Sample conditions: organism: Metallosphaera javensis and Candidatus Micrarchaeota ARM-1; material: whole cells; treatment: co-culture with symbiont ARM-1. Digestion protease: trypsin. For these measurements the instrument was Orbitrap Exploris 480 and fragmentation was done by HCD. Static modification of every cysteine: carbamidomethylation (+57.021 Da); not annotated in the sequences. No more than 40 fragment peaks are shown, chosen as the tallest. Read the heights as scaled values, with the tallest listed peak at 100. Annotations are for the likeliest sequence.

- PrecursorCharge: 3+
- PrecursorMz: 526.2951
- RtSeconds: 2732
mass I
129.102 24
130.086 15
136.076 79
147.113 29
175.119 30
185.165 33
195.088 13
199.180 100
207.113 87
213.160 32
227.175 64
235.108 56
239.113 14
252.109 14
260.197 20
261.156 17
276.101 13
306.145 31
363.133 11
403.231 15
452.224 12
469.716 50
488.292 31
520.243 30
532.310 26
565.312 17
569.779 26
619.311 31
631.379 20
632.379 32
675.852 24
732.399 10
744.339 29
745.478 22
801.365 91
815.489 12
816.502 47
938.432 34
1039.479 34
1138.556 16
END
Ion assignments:
175.119 → y1 +R
403.231 → y3 +LD
801.365 → y7
938.432 → y8 +H
469.716 → y8(2+)
1039.479 → y9 +T
520.243 → y9(2+)
1138.556 → y10 +V
569.779 → y10(2+)
619.311 → y11(2+) +V
675.852 → y12(2+) +I
732.399 → y13(2+) +L
227.175 → b2 +IL
199.180 → a2
185.165 → int. IV-CO
195.088 → int. HG
213.160 → int. IV
239.113 → int. TH
Leading candidate: ILIVVTHGPEDLDR
Match confidence: 0.99
Modifications: none; Precursor error: +0.9 ppm; Backbone bonds with an ion: 9 of 13
Likely interfering peptide: AYALVSALGGK, 2+, precursor 525.30. Ions: y1 147.113, b2 235.108, y3 261.156, b3 306.145, y6 532.310, y7 631.379